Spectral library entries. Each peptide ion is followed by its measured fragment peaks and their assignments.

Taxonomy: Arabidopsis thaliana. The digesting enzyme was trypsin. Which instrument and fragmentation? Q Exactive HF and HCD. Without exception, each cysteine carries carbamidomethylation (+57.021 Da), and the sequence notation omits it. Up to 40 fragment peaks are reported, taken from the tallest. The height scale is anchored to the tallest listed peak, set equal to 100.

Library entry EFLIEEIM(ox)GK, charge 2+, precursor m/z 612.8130
722.3419 / 100 y6 | 532.2904 / 91 | 120.0810 / 85 imm. F | 302.0978 / 78 | 249.1238 / 73 a2 | 277.1184 / 57 b2 | 658.3403 / 24 y6-CH4SO | 948.5071 / 23 y8 | 199.1802 / 20 | 372.1898 / 19 b3-H2O
464.2570 / 19 y4 | 835.4139 / 19 y7 | 231.1141 / 18 | 593.2957 / 17 y5 | 243.1119 / 16 | 344.1968 / 14 | 201.1235 / 14 | 1248.8810 / 13 | 390.2035 / 13 b3 | 166.2574 / 12
209.3218 / 12 | 136.0760 / 12 | 259.1060 / 12 b2-H2O | 148.3261 / 11 | 166.4928 / 11 | 108.1822 / 10
Probability: 0.99

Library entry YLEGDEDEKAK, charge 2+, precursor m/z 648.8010
249.1596 / 100 a2 | 136.0757 / 55 imm. Y | 1020.4459 / 49 y9 | 277.1549 / 40 b2 | 891.4073 / 28 y8 | 310.8965 / 21 | 209.3528 / 21 | 402.9035 / 20 | 358.9156 / 15 | 386.8703 / 12
1002.4330 / 9 y9-H2O | 376.9246 / 9 | 501.7200 / 8 y9-H2O++ | 301.9752 / 4 | 384.8840 / 4 | 719.3658 / 4 y6 | 475.2854 / 4 y4 | 510.7274 / 4 y9++ | 346.2446 / 4 y3 | 340.9051 / 4
404.8863 / 4 | 834.3835 / 4 y7 | 312.8920 / 4 | 129.1024 / 4 y1-H2O | 406.1956 / 3 b3 | 1133.5168 / 3 y10 | 398.8304 / 3 | 420.9129 / 3 | 360.8791 / 3 | 218.1496 / 3 y2
249.1891 / 3 | 243.1324 / 3 int. LE | 474.8242 / 3 | 314.9249 / 3 | 215.1399 / 2 int. LE-CO | 282.9017 / 2 | 152.0566 / 2 | 531.8948 / 2 | 567.2726 / 2 y10++ | 166.0530 / 2
Probability: 0.99

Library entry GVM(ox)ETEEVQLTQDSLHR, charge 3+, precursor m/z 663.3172
548.2826 / 100 | 129.1025 / 66 a2 | 856.4278 / 45 y7 | 755.3807 / 29 y6 | 157.0973 / 27 b2 | 969.5117 / 26 y8 | 277.0858 / 21 int. M(ox)E | 175.1191 / 20 y1 | 778.3883 / 20 y13++ | 304.1324 / 19 b3
1097.5674 / 19 y9 | 627.3218 / 18 y5 | 916.4281 / 18 y15++ | 512.2953 / 16 y4 | 322.1870 / 12 | 208.7552 / 11 | 842.9186 / 11 y14++ | 428.7188 / 10 y7++ | 312.1799 / 10 y2 | 589.9555 / 9
727.8667 / 9 y12++ | 360.1414 / 8 int. ETE | 1098.5853 / 8 | 605.2842 / 8 | 540.7786 / 8 y9-NH3++ | 833.9009 / 8 y14-H2O++ | 611.2930 / 7 | 1196.6305 / 6 y10 | 792.3096 / 6 b7 | 611.6198 / 6
598.8167 / 6 y10++ | 378.1314 / 6 int. M(ox)ET | 884.4271 / 6 y15-CH4SO++ | 249.0895 / 6 int. M(ox)E-CO | 101.0713 / 5 imm. Q | 636.2145 / 5 | 213.0858 / 5 | 485.2560 / 5 y8++ | 228.1335 / 5 int. VQ | 425.2580 / 5 y3
Probability: 0.99

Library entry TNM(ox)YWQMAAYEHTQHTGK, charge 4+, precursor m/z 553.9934
592.2613 / 100 | 136.0758 / 83 imm. Y | 369.2236 / 77 | 130.0653 / 73 | 120.0812 / 72 | 621.7967 / 62 y11++ | 601.3312 / 59 | 234.1234 / 58 | 272.1713 / 57 | 831.4200 / 52
129.1025 / 51 y1-H2O | 159.0919 / 49 imm. W | 687.3190 / 47 y12++ | 342.6444 / 47 | 706.3387 / 45 | 803.4046 / 44 | 402.2065 / 44 | 249.1222 / 43 | 586.2838 / 41 y10++ | 619.3210 / 36
363.1333 / 35 b3 | 641.7916 / 34 | 373.2198 / 32 | 550.7608 / 32 y9++ | 104.0533 / 30 imm. M | 207.1130 / 30 | 175.1189 / 30 | 526.1985 / 30 b4 | 302.0806 / 29 | 699.3244 / 29
110.0716 / 27 imm. H | 102.0556 / 26 imm. E | 356.6422 / 26 | 747.3501 / 26 | 712.2729 / 25 b5 | 305.1812 / 25 y3 | 730.3730 / 25 | 147.1124 / 24 y1 | 532.2866 / 24 | 204.1341 / 23 y2
Probability: 0.99